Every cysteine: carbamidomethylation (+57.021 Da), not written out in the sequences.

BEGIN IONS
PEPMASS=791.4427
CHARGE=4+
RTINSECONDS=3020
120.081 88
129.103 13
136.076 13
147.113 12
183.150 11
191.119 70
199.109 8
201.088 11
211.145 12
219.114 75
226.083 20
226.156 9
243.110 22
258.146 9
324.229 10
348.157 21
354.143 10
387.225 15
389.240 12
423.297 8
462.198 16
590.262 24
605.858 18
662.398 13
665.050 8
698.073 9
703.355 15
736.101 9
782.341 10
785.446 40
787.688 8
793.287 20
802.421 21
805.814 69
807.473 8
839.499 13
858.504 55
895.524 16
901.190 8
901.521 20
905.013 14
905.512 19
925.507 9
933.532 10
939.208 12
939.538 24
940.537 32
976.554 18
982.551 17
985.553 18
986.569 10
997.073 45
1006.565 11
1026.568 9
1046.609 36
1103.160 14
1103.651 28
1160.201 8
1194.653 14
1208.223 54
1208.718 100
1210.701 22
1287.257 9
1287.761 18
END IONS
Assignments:
147.11 → y1 +K
389.24 → y3 +IE
785.45 → y7
985.55 → y9 +SL
1210.70 → y11 +PK
605.86 → y11^2+
662.40 → y12^2+ +L
905.01 → y16^2+
940.54 → y17^2+ +A
997.07 → y18^2+ +I
665.05 → y18^3+
1046.61 → y19^2+ +V
698.07 → y19^3+
1103.16 → y20^2+ +L
1208.22 → y22^2+ +PL
805.81 → y22^3+
839.50 → y23^3+ +T
1287.26 → y24^2+ +G
858.50 → y24^3+
901.19 → y25^3+ +Q
939.21 → y26^3+ +N
219.11 → b2 +FA
348.16 → b3 +E
462.20 → b4 +N
590.26 → b5 +Q
925.51 → b26^3+
129.10 → y1-H2O
258.15 → y2-H2O
191.12 → a2
183.15 → PL-CO internal
199.11 → TP internal
201.09 → AE internal
211.15 → PL internal
226.16 → PK internal
243.11 → NQ internal
324.23 → PLL internal
423.30 → PLLV internal
120.08 → imm(F)
901.52 → y25^3+ isotope
905.51 → y16^2+ isotope
939.54 → y26^3+ isotope
1208.72 → y22^2+ isotope
1287.76 → y24^2+ isotope
Candidate peptides:
1. FAENQGTPLLVIANKQDLPKSLPVAEIEK (confidence 0.99)
Calculated monoisotopic mass: 3161.7336 Da | Precursor mass error: +2.6 ppm | Matched intensity: 79% | Protein: ADP-ribosylation factor-like protein 4C (ARL4C, P56559) | Species: Homo sapiens | Measured neutral mass: 3161.742 Da | Order not fixed by the main ion series: F1-A2, P8-L9, N14-D17, P19-K20, S21-L22, P23-E26, I27-E28

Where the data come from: The origin of the sample is Homo sapiens. The proteins underwent trypsin digestion. Note that fragmentation was by HCD.